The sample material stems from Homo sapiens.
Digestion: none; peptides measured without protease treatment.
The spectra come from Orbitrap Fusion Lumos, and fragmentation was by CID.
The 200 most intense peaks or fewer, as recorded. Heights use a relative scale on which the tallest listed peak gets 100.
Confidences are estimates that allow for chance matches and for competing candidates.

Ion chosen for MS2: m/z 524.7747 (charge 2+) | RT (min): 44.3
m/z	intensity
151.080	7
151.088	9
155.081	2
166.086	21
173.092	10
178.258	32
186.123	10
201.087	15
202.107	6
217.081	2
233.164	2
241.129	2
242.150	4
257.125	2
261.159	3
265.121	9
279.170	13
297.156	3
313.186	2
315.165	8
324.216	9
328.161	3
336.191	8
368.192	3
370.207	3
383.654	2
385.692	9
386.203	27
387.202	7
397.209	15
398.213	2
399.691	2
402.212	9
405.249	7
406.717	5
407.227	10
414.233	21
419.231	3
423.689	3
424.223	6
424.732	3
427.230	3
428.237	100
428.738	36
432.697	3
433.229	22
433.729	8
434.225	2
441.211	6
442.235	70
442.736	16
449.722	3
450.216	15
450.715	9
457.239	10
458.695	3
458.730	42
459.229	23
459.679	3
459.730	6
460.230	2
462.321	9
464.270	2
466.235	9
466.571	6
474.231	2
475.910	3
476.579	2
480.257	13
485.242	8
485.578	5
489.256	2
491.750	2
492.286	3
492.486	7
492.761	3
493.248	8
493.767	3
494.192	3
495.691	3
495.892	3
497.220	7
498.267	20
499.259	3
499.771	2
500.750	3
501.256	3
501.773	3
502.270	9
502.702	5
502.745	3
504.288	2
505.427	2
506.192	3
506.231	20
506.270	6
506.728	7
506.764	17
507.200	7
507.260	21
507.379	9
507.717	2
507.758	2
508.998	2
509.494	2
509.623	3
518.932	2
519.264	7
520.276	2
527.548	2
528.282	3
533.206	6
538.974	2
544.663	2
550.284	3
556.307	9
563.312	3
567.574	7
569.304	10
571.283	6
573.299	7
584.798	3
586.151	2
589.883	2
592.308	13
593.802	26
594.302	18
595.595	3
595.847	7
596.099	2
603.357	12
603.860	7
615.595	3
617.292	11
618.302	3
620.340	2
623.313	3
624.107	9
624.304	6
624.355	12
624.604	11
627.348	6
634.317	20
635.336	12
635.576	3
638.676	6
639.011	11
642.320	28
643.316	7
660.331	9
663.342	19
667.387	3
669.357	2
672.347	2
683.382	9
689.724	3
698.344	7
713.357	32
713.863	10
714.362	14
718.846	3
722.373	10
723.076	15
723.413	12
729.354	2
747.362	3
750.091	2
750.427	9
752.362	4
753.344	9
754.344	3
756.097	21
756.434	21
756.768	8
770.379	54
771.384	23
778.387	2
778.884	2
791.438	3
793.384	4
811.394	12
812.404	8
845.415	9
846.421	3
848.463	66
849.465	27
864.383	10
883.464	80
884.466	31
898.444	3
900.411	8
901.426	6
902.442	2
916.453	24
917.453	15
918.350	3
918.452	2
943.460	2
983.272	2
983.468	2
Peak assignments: 166.09 (y1 +F), 279.17 (y2 +L), 336.19 (y3 +G), 407.23 (y4 +A), 592.31 (y7 +GGA), 663.34 (y8 +A), 791.44 (y9 +K), 848.46 (y10 +G), 424.73 (y10^2+), 489.26 (y11^2+ +E), 201.09 (b2 +AE), 386.20 (b4 +GK), 457.24 (b5 +A), 571.28 (b7 +GG), 642.32 (b8 +A), 713.36 (b9 +A), 770.38 (b10 +G), 385.69 (b10^2+), 883.46 (b11 +L), 442.24 (b11^2+), 261.16 (y2-18), 368.19 (b4-18), 624.30 (b8-18), 752.36 (b10-18), 433.23 (b11-18^2+), 173.09 (a2), 242.15 (internal AGL), 257.13 (internal AGGA), 297.16 (internal EGK-18), 313.19 (internal AAGL), 315.17 (internal EGK), 433.73 (b11-18^2+ M+1), 442.74 (b11^2+ M+1), 714.36 (b9 M+1), 771.38 (b10 M+1), 849.47 (y10 M+1), 884.47 (b11 M+1)
First choice: AEGKAGGAAGLF
Posterior probability: 99%
Other candidates: -
Chemical formula: C46H73N13O15; Precursor error: -0.1 ppm; Precursor neutral mass: 1047.535 Da
Probable second peptide in the scan: KYLDNPNAL, 2+, precursor 524.28. Ions: 405.25 (b3), 414.23 (y4), 520.28 (b4), 634.32 (b5), 845.42 (b7), 916.45 (b8)